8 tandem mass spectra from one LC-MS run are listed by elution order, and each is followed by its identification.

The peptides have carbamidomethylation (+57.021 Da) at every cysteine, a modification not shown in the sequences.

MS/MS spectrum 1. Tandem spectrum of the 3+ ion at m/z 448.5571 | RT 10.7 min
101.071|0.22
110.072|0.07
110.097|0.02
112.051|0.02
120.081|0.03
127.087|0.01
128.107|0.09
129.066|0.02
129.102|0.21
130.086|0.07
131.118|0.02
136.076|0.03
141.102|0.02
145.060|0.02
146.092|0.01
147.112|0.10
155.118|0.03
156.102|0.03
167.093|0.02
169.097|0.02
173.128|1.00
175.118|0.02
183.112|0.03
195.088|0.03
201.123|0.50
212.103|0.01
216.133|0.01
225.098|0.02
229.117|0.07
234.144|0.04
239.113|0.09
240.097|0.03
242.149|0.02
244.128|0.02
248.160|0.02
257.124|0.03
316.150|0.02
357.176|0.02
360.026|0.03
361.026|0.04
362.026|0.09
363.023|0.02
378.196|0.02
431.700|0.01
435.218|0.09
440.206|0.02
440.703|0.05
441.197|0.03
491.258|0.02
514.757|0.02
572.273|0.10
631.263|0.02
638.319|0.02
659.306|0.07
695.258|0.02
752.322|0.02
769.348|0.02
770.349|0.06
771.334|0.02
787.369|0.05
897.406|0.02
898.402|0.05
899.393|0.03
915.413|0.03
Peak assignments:
| m/z | ion |
|---|---|
| 147.112 | y1 +K |
| 234.144 | y2 +S |
| 378.196 | y4 +GS |
| 435.218 | y5 +G |
| 572.273 | y6 +H |
| 659.306 | y7 +S |
| 787.369 | y8 +Q |
| 915.413 | y9 +Q |
| 514.757 | y10++ +I |
| 201.123 | b2 +TV |
| 316.150 | b3 +D |
| 129.102 | y1-H2O |
| 130.086 | y1-NH3 |
| 216.133 | y2-H2O |
| 769.348 | y8-H2O |
| 770.349 | y8-NH3 |
| 897.406 | y9-H2O |
| 898.402 | y9-NH3 |
| 183.112 | b2-H2O |
| 173.128 | a2 |
| 145.060 | int(GS) |
| 167.093 | int(HG-CO) |
| 195.088 | int(HG) |
| 225.098 | int(SH) |
| 229.117 | int(DI) |
| 242.149 | int(IQ) |
| 257.124 | int(QQ) |
| 357.176 | int(DIQ) |
| 101.071 | Q immonium |
| 110.072 | H immonium |
Assignment: TVDIQQSHGGSSK [near certain, 99%]
Mods: none
Precursor error: +1.3 ppm

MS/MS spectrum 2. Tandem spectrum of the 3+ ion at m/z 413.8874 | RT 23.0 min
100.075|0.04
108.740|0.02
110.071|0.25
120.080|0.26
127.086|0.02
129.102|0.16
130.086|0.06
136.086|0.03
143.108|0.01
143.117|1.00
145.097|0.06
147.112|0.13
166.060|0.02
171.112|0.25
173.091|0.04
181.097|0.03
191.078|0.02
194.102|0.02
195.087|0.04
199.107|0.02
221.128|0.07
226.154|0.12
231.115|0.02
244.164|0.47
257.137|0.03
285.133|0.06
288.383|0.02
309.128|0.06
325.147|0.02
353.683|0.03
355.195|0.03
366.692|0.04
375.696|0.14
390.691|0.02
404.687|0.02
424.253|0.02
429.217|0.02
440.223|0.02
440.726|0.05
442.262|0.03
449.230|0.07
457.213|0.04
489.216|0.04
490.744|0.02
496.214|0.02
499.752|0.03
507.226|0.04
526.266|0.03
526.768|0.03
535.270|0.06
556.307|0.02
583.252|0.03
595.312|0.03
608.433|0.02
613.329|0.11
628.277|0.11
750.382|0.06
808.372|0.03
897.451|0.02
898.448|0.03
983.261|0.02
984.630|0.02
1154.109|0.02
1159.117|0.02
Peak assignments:
| m/z | ion |
|---|---|
| 147.112 | y1 +K |
| 244.164 | y2 +P |
| 442.262 | y4 +PT |
| 556.307 | y5 +N |
| 613.329 | y6 +G |
| 750.382 | y7 +H |
| 375.696 | y7++ |
| 897.451 | y8 +F |
| 449.230 | y8++ |
| 499.752 | y9++ +T |
| 535.270 | y10++ +A |
| 171.112 | b2 +AV |
| 129.102 | y1-H2O |
| 130.086 | y1-NH3 |
| 226.154 | y2-H2O |
| 424.253 | y4-H2O |
| 595.312 | y6-H2O |
| 366.692 | y7-H2O++ |
| 440.223 | y8-H2O++ |
| 490.744 | y9-H2O++ |
| 526.266 | y10-H2O++ |
| 390.691 | b8-H2O++ |
| 143.117 | a2 |
| 145.097 | int(AT-CO) |
| 173.091 | int(AT) |
| 181.097 | int(PT-H2O) |
| 195.087 | int(HG) |
| 199.107 | int(PT) |
| 257.137 | int(FH-CO) |
| 285.133 | int(FH) |
| 309.128 | int(HGN) |
| 110.071 | H immonium |
| 120.080 | F immonium |
| 526.768 | y10-H2O++ iso1 |
Assignment: AVATFHGNPTPK [near certain, 99%]
Mods: none
Precursor error: -0.3 ppm

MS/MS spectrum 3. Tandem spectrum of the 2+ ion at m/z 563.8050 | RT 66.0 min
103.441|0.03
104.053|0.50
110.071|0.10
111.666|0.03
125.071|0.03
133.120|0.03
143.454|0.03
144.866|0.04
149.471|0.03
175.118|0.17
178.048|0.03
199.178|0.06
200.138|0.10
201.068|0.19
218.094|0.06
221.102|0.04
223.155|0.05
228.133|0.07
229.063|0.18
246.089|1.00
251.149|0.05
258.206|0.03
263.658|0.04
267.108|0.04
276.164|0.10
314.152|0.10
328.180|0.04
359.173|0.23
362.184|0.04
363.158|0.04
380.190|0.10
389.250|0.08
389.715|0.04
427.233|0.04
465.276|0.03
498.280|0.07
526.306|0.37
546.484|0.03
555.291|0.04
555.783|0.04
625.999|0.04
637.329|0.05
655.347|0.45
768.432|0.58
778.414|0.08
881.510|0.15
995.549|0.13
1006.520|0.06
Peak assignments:
| m/z | ion |
|---|---|
| 175.118 | y1 +R |
| 276.164 | y2 +T |
| 389.250 | y3 +L |
| 526.306 | y4 +H |
| 263.658 | y4++ |
| 655.347 | y5 +E |
| 328.180 | y5++ |
| 768.432 | y6 +I |
| 881.510 | y7 +I |
| 995.549 | y8 +N |
| 498.280 | y8++ |
| 246.089 | b2 +MN |
| 359.173 | b3 +I |
| 637.329 | y5-H2O |
| 229.063 | b2-NH3 |
| 218.094 | a2 |
| 555.291 | precursor-NH3++ |
| 200.138 | int(NI-CO) |
| 223.155 | int(HL-CO) |
| 228.133 | int(NI) |
| 251.149 | int(HL) |
| 267.108 | int(EH) |
| 380.190 | int(IEH) |
| 104.053 | M immonium |
| 110.071 | H immonium |
Assignment: MNIIEHLTR [near certain, 99%]
Mods: none
Precursor error: -0.9 ppm

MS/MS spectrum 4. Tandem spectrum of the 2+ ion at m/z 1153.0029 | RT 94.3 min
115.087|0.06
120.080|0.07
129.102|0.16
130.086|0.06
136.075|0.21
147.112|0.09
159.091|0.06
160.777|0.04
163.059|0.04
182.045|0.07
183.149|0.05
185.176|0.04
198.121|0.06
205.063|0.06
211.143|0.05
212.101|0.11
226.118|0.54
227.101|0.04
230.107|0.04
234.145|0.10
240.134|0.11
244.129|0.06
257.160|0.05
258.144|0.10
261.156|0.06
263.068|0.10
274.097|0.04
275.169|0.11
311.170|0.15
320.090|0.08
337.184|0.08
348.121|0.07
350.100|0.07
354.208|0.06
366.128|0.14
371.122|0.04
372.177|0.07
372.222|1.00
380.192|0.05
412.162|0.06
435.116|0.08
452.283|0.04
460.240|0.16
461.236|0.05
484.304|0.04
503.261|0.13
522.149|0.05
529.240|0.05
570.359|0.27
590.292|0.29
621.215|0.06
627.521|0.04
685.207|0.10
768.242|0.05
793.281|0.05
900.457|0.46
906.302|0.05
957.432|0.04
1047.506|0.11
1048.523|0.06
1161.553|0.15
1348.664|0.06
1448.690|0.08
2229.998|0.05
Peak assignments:
| m/z | ion |
|---|---|
| 147.112 | y1 +K |
| 275.169 | y2 +Q |
| 372.222 | y3 +P |
| 503.261 | y4 +M |
| 590.292 | y5 +S |
| 900.457 | y8 +PNV |
| 1047.506 | y9 +F |
| 1161.553 | y10 +N |
| 1448.690 | y13 +TSV |
| 366.128 | b3 +YSD |
| 685.207 | b6 +M(ox)GD |
| 129.102 | y1-H2O |
| 130.086 | y1-NH3 |
| 257.160 | y2-H2O |
| 258.144 | y2-NH3 |
| 354.208 | y3-H2O |
| 348.121 | b3-H2O |
| 621.215 | b6-CH4SO |
| 768.242 | b7-H2O |
| 198.121 | int(PQ-CO) |
| 205.063 | int(M(ox)G) |
| 212.101 | int(PN) |
| 226.118 | int(PQ) |
| 263.068 | int(DM(ox)) |
| 311.170 | int(PNV) |
| 320.090 | int(DM(ox)G) |
| 350.100 | int(SDM(ox)) |
| 435.116 | int(DM(ox)GD) |
| 529.240 | int(PNVSM) |
| 120.080 | F immonium |
| 136.075 | Y immonium |
Assignment: YSDM(ox)GDTATSVNFPNVSMPQK [very likely, 90%]
Mods: oxidation on M4
Precursor error: -5.5 ppm

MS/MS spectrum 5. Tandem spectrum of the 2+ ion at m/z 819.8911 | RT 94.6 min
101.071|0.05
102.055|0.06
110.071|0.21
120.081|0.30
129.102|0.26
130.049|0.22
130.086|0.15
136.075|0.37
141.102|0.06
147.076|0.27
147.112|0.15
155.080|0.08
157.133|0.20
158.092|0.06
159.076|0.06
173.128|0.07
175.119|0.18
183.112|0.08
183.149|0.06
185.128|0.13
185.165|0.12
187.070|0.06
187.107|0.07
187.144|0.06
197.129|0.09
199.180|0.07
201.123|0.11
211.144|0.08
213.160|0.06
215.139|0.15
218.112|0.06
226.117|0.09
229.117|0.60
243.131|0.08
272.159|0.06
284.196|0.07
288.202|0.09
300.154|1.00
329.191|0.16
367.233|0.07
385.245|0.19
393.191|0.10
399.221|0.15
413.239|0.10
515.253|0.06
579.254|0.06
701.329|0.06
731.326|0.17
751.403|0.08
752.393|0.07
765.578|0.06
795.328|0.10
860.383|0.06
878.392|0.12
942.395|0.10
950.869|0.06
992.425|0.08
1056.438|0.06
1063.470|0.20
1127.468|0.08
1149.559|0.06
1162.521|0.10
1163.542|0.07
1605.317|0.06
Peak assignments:
| m/z | ion |
|---|---|
| 175.119 | y1 +R |
| 393.191 | y3 +AM(ox) |
| 579.254 | y5 +AD |
| 795.328 | y7 +SE |
| 942.395 | y8 +F |
| 1056.438 | y9 +N |
| 1127.468 | y10 +A |
| 229.117 | b2 +LD |
| 300.154 | b3 +A |
| 413.239 | b4 +I |
| 158.092 | y1-NH3 |
| 329.191 | y3-CH4SO |
| 515.253 | y5-CH4SO |
| 731.326 | y7-CH4SO |
| 878.392 | y8-CH4SO |
| 1063.470 | y10-CH4SO |
| 201.123 | a2 |
| 272.159 | a3 |
| 385.245 | a4 |
| 284.196 | int(AIV) |
| 399.221 | int(DAIV) |
| 102.055 | E immonium |
| 120.081 | F immonium |
Assignment: LDAIVANFSEADAM(ox)R [near certain, 99%]
Mods: oxidation on M14
Precursor error: -2.6 ppm

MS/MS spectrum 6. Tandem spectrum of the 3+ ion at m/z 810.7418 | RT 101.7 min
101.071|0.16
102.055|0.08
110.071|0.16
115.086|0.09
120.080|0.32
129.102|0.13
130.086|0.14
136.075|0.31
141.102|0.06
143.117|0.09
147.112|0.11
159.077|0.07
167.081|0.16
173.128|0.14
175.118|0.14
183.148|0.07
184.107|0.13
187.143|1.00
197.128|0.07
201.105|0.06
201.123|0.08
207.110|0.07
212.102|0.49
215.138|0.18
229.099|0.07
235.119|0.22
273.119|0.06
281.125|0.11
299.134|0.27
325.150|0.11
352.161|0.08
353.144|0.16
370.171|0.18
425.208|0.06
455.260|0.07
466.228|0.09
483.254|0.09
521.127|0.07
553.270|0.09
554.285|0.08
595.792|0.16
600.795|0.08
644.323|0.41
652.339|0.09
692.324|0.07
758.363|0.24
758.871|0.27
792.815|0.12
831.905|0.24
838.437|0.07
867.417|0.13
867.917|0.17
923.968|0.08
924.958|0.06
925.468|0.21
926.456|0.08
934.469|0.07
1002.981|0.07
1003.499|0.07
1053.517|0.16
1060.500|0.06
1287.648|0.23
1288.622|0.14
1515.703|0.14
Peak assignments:
| m/z | ion |
|---|---|
| 175.118 | y1 +R |
| 425.208 | y3 +YS |
| 553.270 | y4 +Q |
| 652.339 | y5 +V |
| 838.437 | y7 +SV |
| 925.468 | y8 +S |
| 1053.517 | y9 +Q |
| 595.792 | y10++ +H |
| 1287.648 | y11 +P |
| 644.323 | y11++ |
| 1515.703 | y13 +PM |
| 758.363 | y13++ |
| 831.905 | y14++ +F |
| 867.417 | y15++ +A |
| 923.968 | y16++ +L |
| 1002.981 | y18++ +SA |
| 215.138 | b2 +TI |
| 1003.499 | b19++ |
| 197.128 | b2-H2O |
| 187.143 | a2 |
| 159.077 | int(SA) |
| 184.107 | int(PN-CO) |
| 201.105 | int(PM-CO) |
| 212.102 | int(PN) |
| 229.099 | int(PM) |
| 235.119 | int(PH) |
| 273.119 | int(NSA) |
| 281.125 | int(PNS-H2O) |
| 299.134 | int(PNS) |
| 370.171 | int(PNSA) |
| 483.254 | int(PNSAL) |
| 101.071 | Q immonium |
| 110.071 | H immonium |
| 120.080 | F immonium |
| 136.075 | Y immonium |
| 758.871 | y13++ iso1 |
| 867.917 | y15++ iso1 |
Assignment: TIPNSALAFPMPHQSSVVQYSR [near certain, 99%]
Mods: none
Precursor error: -5.2 ppm

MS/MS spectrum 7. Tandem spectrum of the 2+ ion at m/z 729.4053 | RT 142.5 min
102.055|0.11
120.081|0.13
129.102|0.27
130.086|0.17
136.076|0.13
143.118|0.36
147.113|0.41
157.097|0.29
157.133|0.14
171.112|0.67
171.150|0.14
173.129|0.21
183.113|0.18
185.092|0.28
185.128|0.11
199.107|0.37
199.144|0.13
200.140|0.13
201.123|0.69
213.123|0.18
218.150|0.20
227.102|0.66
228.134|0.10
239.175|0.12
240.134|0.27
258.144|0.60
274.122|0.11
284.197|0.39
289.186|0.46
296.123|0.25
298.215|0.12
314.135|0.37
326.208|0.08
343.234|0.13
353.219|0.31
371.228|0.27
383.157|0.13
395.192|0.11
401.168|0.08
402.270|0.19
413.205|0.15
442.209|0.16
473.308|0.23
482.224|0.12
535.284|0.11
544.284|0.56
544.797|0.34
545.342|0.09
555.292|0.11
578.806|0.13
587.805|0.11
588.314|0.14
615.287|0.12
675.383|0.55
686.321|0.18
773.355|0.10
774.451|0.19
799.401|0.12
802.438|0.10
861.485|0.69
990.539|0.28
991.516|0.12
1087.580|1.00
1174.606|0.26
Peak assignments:
| m/z | ion |
|---|---|
| 147.113 | y1 +K |
| 218.150 | y2 +A |
| 289.186 | y3 +A |
| 402.270 | y4 +I |
| 473.308 | y5 +A |
| 675.383 | y7 +MA |
| 774.451 | y8 +V |
| 861.485 | y9 +S |
| 1087.580 | y11 +PE |
| 1174.606 | y12 +S |
| 587.805 | y12++ |
| 171.112 | b2 +LG |
| 284.197 | b3 +I |
| 371.228 | b4 +S |
| 129.102 | y1-H2O |
| 130.086 | y1-NH3 |
| 200.140 | y2-H2O |
| 201.123 | y2-NH3 |
| 535.284 | y11-H2O++ |
| 578.806 | y12-H2O++ |
| 353.219 | b4-H2O |
| 143.118 | a2 |
| 343.234 | a4 |
| 157.097 | int(SP-CO) |
| 157.133 | int(AI-CO) |
| 185.092 | int(SP) |
| 185.128 | int(AI) |
| 199.107 | int(PE-CO) |
| 227.102 | int(PE) |
| 240.134 | int(GIS-H2O) |
| 258.144 | int(GIS) |
| 274.122 | int(MAA) |
| 296.123 | int(SPE-H2O) |
| 314.135 | int(SPE) |
| 401.168 | int(SPES) |
| 413.205 | int(PESV) |
| 102.055 | E immonium |
Assignment: LGISPESVMAAIAAK [near certain, 99%]
Mods: none
Precursor error: +0.1 ppm

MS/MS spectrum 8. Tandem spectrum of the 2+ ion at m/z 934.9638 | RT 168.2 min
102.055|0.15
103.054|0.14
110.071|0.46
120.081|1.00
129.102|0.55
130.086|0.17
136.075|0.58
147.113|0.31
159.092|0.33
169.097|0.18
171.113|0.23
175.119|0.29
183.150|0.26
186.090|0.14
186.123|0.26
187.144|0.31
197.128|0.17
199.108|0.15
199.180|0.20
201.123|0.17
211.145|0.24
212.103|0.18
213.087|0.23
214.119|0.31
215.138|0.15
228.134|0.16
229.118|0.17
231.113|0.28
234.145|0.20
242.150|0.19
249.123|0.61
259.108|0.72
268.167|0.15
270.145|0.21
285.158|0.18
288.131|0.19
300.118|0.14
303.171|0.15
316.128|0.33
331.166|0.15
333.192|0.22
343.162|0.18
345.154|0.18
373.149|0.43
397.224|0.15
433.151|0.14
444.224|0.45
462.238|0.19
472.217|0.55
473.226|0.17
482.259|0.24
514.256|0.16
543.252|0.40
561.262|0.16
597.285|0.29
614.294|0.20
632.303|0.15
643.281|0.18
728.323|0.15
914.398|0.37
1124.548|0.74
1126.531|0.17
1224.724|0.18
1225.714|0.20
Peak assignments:
| m/z | ion |
|---|---|
| 147.113 | y1 +K |
| 234.145 | y2 +S |
| 482.259 | y4 +FT |
| 597.285 | y5 +D |
| 728.323 | y6 +M |
| 914.398 | y7 +W |
| 514.256 | y8++ +I |
| 1124.548 | y9 +P |
| 561.262 | b6 |
| 632.303 | b7 +A |
| 129.102 | y1-H2O |
| 130.086 | y1-NH3 |
| 259.108 | b2-H2O |
| 316.128 | b3-H2O |
| 373.149 | b4-H2O |
| 472.217 | b5-H2O |
| 543.252 | b6-H2O |
| 614.294 | b7-H2O |
| 102.055 | a1 |
| 249.123 | a2 |
| 171.113 | int(VA) |
| 183.150 | int(LP-CO) |
| 211.145 | int(LP) |
| 214.119 | int(GGV) |
| 228.134 | int(GVA) |
| 242.150 | int(VAA) |
| 285.158 | int(GGVA) |
| 397.224 | int(PIW) |
| 433.151 | int(WMD) |
| 120.081 | F immonium |
| 159.092 | W immonium |
Assignment: EFGGVAALPIWMDFTSK [near certain, 99%]
Mods: none
Precursor error: -2.6 ppm

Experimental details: The peptides result from digestion with trypsin. Fragmentation was carried out by HCD, with Q Exactive as the instrument.